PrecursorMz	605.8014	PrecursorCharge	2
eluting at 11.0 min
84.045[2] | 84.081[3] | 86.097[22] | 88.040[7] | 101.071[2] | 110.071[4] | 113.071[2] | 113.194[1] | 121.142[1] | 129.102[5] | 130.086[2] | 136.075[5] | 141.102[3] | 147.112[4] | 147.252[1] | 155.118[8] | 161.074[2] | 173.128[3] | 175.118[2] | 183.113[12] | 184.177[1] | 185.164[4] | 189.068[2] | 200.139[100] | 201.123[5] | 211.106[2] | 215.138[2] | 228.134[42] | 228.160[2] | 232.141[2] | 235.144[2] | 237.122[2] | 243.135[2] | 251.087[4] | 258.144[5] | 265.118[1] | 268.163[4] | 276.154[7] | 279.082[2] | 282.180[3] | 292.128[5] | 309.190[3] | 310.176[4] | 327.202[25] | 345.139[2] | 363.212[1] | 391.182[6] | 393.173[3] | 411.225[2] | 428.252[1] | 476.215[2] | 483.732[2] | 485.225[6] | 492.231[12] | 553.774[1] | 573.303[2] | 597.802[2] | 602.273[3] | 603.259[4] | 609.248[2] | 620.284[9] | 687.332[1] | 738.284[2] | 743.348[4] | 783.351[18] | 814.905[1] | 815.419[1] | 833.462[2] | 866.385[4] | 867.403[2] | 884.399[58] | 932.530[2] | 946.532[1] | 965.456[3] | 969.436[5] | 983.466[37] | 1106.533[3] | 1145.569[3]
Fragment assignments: y1 = 147.112, y2 = 276.154, y3 = 391.182, y4 = 492.231, y5 = 620.284, y6 = 783.351, y7 = 884.399, y8 = 983.466, b2 = 228.134, b3 = 327.202, b4 = 428.252, y1-H2O = 129.102, y1-NH3 = 130.086, y2-H2O = 258.144, y5-H2O = 602.273, y5-NH3 = 603.259, y7-H2O = 866.385, y8-H2O = 965.456, b2-NH3 = 211.106, b3-H2O = 309.190, b3-NH3 = 310.176, b4-NH3 = 411.225, b5-H2O = 573.303, a2 = 200.139, internal VT-CO = 173.128, internal VT-H2O = 183.113, internal VT = 201.123, internal TY-CO = 237.122, internal TY = 265.118, internal YQ = 292.128, internal QTD = 345.139, imm E-H2O = 84.045, imm K-NH3 = 84.081, imm L/I = 86.097, imm D = 88.040, imm Q = 101.071, imm Y = 136.075
Possible sequences:
1) NLVTYQTDEK	99%
Modified residues: none; Molecular formula: C52H83N13O20; Calculated mass: 1209.5877 Da; Matched intensity: 81%; Bond coverage: 8 of 9; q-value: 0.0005; Observed mass: 1209.588 Da; Residues the ladder does not order: N1-L2

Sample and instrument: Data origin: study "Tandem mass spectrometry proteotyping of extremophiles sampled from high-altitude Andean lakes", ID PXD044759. Protease: trypsin. Which instrument? Q Exactive HF.